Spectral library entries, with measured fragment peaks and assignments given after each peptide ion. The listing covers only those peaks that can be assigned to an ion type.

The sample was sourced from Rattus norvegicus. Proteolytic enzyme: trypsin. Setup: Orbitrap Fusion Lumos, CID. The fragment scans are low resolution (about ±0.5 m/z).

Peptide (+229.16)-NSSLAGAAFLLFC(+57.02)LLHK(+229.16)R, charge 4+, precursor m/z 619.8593
peak 518.08 I=77 (b3)
peak 524.88 I=480 (b9²⁺)
peak 602.01 I=984 (y7²⁺)
peak 631.28 I=131 (b4)
peak 658.38 I=807 (y8²⁺)
peak 702.31 I=141 (b5)
peak 715.05 I=778 (y9²⁺)
peak 759.35 I=117 (b6)
peak 788.60 I=1000 (y10²⁺)
peak 824.03 I=450 (y11²⁺)
peak 830.40 I=83 (b7)
peak 888.19 I=167 (y13²⁺)
peak 901.45 I=199 (b8)
peak 923.58 I=74 (y14²⁺)
Match probability: 0.99

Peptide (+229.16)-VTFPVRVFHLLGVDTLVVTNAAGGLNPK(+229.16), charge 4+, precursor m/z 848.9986
peak 376.19 I=21 (y1)
peak 473.30 I=197 (y2)
peak 474.27 I=26 (y2+i)
peak 587.35 I=111 (y3)
peak 588.31 I=16 (y3+i)
peak 700.45 I=22 (y4)
peak 757.44 I=42 (y5)
peak 758.51 I=11 (y5+i)
peak 814.50 I=80 (y6)
peak 815.43 I=19 (y6+i)
peak 837.04 I=181 (b21³⁺)
peak 879.68 I=154 (b23³⁺)
peak 885.46 I=38 (y7)
peak 898.74 I=147 (b24³⁺)
peak 936.47 I=476 (b25³⁺)
peak 974.55 I=1000 (b26³⁺)
peak 1012.70 I=22 (b16²⁺)
peak 1062.08 I=20 (b17²⁺)
peak 1111.90 I=27 (b18²⁺)
Match probability: 0.99